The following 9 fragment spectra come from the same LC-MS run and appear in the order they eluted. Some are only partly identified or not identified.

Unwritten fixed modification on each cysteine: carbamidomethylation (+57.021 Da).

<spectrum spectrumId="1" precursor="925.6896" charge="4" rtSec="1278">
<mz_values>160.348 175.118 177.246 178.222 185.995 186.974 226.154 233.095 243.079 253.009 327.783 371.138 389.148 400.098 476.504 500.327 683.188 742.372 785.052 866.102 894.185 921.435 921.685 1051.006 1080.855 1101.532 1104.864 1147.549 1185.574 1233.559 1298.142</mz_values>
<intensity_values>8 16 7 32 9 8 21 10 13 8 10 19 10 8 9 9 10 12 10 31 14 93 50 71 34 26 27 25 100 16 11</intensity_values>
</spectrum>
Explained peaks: 175.118 = y1 +R, 1233.559 = y11, 1051.006 = y19++, 1101.532 = y20++ +T, 1185.574 = y22++ +PA, 1298.142 = y24++ +PK, 1080.855 = y30+++, 389.148 = b3 +EMQ, 243.079 = b2-H2O, 371.138 = b3-H2O, 233.095 = a2, 921.435 = p-NH3++++, 226.154 = int(PK), 921.685 = p-NH3++++ iso1
Putative IDs:
* EMQAESKGDEPKPATPIASERVDTTAPEQQSTDR [60%]
* none of these [40%]

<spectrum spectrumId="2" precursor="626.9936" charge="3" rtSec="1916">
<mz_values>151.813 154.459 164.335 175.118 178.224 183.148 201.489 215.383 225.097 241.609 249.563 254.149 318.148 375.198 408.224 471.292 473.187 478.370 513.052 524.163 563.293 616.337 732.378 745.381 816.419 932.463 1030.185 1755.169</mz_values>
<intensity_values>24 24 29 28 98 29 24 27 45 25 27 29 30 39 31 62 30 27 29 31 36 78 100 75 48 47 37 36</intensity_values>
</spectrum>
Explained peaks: 175.118 = y1 +R, 375.198 = y3 +AE, 616.337 = y6 +GIA, 745.381 = y7 +E, 816.419 = y8 +A, 225.097 = b2 +SH, 563.293 = b5 +PLQ, 932.463 = b9-H2O
Putative IDs:
* SHPLQGTQTLAEGIAAER [90%]

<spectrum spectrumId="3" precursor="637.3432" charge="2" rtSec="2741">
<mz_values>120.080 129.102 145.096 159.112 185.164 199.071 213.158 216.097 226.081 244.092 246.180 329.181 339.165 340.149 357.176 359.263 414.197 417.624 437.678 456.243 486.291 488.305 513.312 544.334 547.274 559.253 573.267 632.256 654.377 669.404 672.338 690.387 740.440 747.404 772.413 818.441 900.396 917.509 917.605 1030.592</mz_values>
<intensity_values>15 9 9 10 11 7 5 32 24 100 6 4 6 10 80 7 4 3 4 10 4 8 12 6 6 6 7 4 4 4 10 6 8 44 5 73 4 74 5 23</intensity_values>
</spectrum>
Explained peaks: 246.180 = y2 +VK, 359.263 = y3 +I, 488.305 = y4 +E, 690.387 = y6 +MA, 747.404 = y7 +G, 818.441 = y8 +A, 917.509 = y9 +V, 1030.592 = y10 +I, 244.092 = b2 +NE, 357.176 = b3 +I, 456.243 = b4 +V, 129.102 = y1-H2O, 226.081 = b2-H2O, 339.165 = b3-H2O, 340.149 = b3-NH3, 216.097 = a2, 329.181 = a3, 185.164 = int(IV-CO), 213.158 = int(IV)
Putative IDs:
* NEIVAGMAEIVK [99%]

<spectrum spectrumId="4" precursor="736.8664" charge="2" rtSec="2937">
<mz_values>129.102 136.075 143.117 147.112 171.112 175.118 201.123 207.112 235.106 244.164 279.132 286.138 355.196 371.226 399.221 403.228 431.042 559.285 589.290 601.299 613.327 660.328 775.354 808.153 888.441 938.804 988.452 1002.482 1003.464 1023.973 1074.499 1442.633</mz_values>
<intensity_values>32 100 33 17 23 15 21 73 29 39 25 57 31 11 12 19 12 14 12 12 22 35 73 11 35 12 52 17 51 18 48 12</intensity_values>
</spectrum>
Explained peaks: 175.118 = y1 +R, 403.228 = y3 +VE, 589.290 = y5 +AD, 660.328 = y6 +A, 775.354 = y7 +D, 888.441 = y8 +I, 1003.464 = y9 +D, 1074.499 = y10 +A, 171.112 = b2 +GI, 286.138 = b3 +D, 399.221 = b4 +L, 143.117 = a2, 371.226 = a4
Putative IDs:
* GIDLADIDAADVER [99%]

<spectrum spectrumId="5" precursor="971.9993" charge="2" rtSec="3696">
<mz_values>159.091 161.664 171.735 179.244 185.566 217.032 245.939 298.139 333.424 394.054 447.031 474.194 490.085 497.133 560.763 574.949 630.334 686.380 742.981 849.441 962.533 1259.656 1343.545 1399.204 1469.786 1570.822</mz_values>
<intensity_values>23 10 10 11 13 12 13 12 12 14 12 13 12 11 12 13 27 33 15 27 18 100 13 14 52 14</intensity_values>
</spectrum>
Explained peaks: 686.380 = y6, 849.441 = y7 +Y, 962.533 = y8 +I, 1259.656 = y11 +PAE, 630.334 = y11++, 1469.786 = y13 +PL, 1570.822 = y14 +T, 474.194 = b4, 298.139 = int(PAE), 159.091 = imm W
Putative IDs:
* GEWTPLPAEIYPITEAR [90%]

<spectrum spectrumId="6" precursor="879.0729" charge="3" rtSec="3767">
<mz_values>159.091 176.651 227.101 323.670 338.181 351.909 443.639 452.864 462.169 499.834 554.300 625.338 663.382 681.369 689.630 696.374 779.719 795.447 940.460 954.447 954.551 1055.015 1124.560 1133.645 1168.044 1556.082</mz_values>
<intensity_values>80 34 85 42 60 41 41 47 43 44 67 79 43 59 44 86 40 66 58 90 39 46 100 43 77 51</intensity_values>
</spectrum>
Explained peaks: 554.300 = y4, 625.338 = y5 +A, 696.374 = y6 +A, 795.447 = y7 +V, 1124.560 = y10 +DDV, 954.447 = y16++, 1168.044 = y21++, 159.091 = imm W
Putative IDs:
* QGDPGSSVFFSSWEDDVVAAHLER [90%]

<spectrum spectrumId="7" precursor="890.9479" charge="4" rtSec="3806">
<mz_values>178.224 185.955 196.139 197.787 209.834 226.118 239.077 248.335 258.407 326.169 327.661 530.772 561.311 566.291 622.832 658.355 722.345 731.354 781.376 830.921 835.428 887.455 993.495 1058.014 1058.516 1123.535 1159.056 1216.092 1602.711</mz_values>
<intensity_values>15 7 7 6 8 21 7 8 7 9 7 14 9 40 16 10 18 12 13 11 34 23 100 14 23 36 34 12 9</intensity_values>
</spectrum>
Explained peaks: 781.376 = y14++, 830.921 = y15++ +V, 887.455 = y16++ +L, 993.495 = y18++ +PD, 1058.014 = y19++ +E, 1123.535 = y20++ +M, 1159.056 = y21++ +A, 722.345 = b6, 835.428 = b7 +L, 530.772 = b9++ +PQ, 566.291 = b10++ +A, 622.832 = b11++ +L, 658.355 = b12++ +A, 226.118 = int(PQ), 326.169 = int(PDL), 1058.516 = y19++ iso1
Putative IDs:
* DVLHEQLPQALAMEPDLVTVCVGMNDVTRPGR [90%]

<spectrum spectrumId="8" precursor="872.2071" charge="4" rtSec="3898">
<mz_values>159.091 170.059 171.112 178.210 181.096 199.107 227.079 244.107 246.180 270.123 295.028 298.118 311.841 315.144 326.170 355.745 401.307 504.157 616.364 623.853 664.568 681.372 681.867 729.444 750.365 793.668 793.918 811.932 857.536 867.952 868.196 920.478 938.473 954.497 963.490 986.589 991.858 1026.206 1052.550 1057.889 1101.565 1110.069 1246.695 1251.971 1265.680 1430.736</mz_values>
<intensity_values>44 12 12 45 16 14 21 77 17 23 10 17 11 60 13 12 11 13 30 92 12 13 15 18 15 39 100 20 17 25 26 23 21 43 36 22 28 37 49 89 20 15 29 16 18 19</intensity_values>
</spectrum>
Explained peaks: 246.180 = y2 +VK, 616.364 = y6, 729.444 = y7 +I, 857.536 = y8 +K, 986.589 = y9 +E, 1246.695 = y11 +PY, 623.853 = y11++, 681.372 = y12++ +D, 1265.680 = y23++, 920.478 = y25+++ +ND, 1430.736 = y26++ +T, 991.858 = y27+++ +I, 1057.889 = y29+++ +PT, 793.668 = y29++++, 244.107 = b2 +WG, 315.144 = b3 +A, 793.918 = y14-NH3++, 867.952 = p-NH3++++, 171.112 = int(IG), 181.096 = int(PT-H2O), 199.107 = int(PT), 159.091 = imm W, 681.867 = y12++ iso1, 868.196 = p-NH3++++ iso1
Putative IDs:
* WGAPTITNDGVSIAKEIELEDPYEKIGAELVK [90%]

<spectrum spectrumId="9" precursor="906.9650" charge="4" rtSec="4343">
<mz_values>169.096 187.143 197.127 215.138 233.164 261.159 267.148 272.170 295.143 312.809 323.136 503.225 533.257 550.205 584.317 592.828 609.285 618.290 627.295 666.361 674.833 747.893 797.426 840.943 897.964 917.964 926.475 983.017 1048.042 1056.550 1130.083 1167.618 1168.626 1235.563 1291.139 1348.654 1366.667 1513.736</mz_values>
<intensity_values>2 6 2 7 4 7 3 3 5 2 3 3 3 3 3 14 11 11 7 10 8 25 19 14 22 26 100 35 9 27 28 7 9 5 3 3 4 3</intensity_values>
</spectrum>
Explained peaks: 272.170 = y2 +PR, 592.828 = y11++, 666.361 = y12++ +F, 747.893 = y13++ +Y, 797.426 = y14++ +V, 840.943 = y15++ +S, 897.964 = y16++ +N, 926.475 = y17++ +G, 983.017 = y18++ +L, 1056.550 = y19++ +F, 1130.083 = y20++ +F, 215.138 = b2 +IT, 533.257 = b9++, 627.295 = b11++ +TS, 1366.667 = b12 +L, 1513.736 = b13 +F, 1167.618 = y11-NH3, 584.317 = y11-NH3++, 917.964 = y17-NH3++, 1048.042 = y19-NH3++, 197.127 = b2-H2O, 1235.563 = b11-H2O, 618.290 = b11-H2O++, 1348.654 = b12-H2O, 674.833 = b12-H2O++, 187.143 = a2, 169.096 = int(AP), 233.164 = int(LF-CO), 261.159 = int(LF), 267.148 = int(FF-CO), 295.143 = int(FF), 1168.626 = y11-NH3 iso1
Putative IDs:
* ITYDDKTVETSLFFLGNSVYFPSGFAPSLRPR [90%]

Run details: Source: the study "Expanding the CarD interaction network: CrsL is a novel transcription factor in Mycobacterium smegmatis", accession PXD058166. Sample organism: Mycolicibacterium smegmatis. Recorded for this sample: material: cells; genotype: ApeB-FLAG; treatment: anhydrotetracycline induction; dose: 10 ng/mL anhydrotetracycline; time: stationary phase (24 h); medium: Middlebrook 7H9 with 0.2% glycerol and 0.05% Tween 80; extract: anti-FLAG immunoprecipitation eluate. Peptides were produced with trypsin as the protease. The mass spectrometer used was Orbitrap Fusion Lumos, with HCD as the fragmentation method.